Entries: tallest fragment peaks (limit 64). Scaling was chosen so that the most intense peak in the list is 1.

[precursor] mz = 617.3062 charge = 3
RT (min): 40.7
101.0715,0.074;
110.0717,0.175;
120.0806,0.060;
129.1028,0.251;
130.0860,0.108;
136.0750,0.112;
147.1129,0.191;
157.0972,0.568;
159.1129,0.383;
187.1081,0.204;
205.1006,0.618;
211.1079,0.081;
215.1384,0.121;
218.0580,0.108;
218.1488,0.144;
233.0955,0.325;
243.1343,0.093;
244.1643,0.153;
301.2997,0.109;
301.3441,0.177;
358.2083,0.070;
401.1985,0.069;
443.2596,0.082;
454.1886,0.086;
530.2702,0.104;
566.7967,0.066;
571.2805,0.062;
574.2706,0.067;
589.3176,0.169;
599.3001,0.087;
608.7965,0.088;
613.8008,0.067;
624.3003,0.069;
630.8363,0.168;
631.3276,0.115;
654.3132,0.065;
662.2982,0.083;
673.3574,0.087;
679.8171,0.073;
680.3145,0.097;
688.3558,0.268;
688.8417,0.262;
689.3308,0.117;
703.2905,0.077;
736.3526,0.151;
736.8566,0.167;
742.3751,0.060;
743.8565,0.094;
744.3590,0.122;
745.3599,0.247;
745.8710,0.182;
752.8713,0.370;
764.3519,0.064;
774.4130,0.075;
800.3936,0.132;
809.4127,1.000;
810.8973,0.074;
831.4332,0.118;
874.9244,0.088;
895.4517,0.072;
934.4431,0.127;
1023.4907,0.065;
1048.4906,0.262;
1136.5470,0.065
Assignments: 101.0715 = Imm-Q, 129.1028 = y1-H2O, 130.0860 = y1-NH3, 147.1129 = y1, 205.1006 = a2, 233.0955 = b2, 630.8363 = y11^2, 688.3558 = y12^2, 742.3751 = b13-H2O^2, 744.3590 = y13-NH3^2, 752.8713 = y13^2, 809.4127 = y14^2
Possible identities: {"TMLEDQLEGTRARSDK": 0.90}
Molecular formula: C74H128N24O29S; Theoretical neutral mass: 1848.9000 Da; Precursor mass error: -1.7 ppm; Intensity explained: 35%; Backbone bonds with an ion: 5 of 15; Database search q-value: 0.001; Protein: Girdin (Ccdc88a, Q5SNZ0); Organism: Mus musculus
Apparently also in the isolation window: SVNCGTMVAQPK, 2+, precursor 617.80. Ions: 187.1081 = b2, 244.1643 = y2, 443.2596 = y4, 774.4130 = y7, 934.4431 = y9, 1048.4906 = y10

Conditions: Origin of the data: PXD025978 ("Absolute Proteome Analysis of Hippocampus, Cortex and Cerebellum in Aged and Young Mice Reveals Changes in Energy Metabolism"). Species sampled: Mus musculus. Experimental condition: strain: C57BL/10J; extract: SDS lysate, MED FASP LysC and trypsin digest. Proteins were digested with trypsin. Run on Q Exactive HF, fragmented with HCD.